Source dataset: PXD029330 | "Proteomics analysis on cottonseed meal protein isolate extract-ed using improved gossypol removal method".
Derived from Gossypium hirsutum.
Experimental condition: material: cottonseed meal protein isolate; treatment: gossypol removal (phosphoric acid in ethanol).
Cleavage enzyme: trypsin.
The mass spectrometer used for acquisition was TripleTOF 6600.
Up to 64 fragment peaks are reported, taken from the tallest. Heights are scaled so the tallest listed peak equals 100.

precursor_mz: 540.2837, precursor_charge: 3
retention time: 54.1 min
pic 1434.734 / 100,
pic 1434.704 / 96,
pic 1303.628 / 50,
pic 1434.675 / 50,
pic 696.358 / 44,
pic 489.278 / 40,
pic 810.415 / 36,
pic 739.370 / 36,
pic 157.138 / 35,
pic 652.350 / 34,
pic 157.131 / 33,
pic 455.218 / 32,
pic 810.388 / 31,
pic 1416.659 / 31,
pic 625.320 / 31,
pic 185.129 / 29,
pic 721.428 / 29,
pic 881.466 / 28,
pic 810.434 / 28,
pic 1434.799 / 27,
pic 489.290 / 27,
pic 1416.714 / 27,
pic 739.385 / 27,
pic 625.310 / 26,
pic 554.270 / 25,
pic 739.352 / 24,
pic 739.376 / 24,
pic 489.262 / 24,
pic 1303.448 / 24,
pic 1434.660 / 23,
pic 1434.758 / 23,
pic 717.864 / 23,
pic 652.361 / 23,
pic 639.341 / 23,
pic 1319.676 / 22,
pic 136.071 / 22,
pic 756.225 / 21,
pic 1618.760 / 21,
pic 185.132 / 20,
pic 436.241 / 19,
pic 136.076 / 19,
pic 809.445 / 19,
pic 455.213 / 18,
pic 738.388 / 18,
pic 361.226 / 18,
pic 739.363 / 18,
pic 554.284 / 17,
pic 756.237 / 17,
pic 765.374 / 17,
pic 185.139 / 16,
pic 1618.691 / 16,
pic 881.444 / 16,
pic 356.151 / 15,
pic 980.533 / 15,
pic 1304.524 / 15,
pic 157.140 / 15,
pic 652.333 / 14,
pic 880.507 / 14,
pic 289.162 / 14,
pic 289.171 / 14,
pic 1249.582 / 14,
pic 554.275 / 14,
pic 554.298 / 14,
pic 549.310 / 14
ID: ALPEEVVAASYQVSR [0.99]
Modified residues: none | Formula: C71H115N19O24 | Share of listed intensity explained: 32% | Backbone bonds with an ion: 8 of 14 | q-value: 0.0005 | Measured neutral mass: 1617.829 Da
Identified fragments:
- 361.226: y3
- 489.278: y4
- 652.333: y5
- 739.376: y6
- 810.415: y7
- 881.444: y8
- 980.533: y9
- 1434.734: y13
- 717.864: y13++
- 185.129: b2
- 639.341: b6
- 809.445: b8
- 1319.676: y12-H2O
- 1416.714: y13-H2O
- 157.131: a2
- 455.218: int PEEV
- 554.284: int PEEVV
- 625.320: int PEEVVA
- 136.076: imm(Y)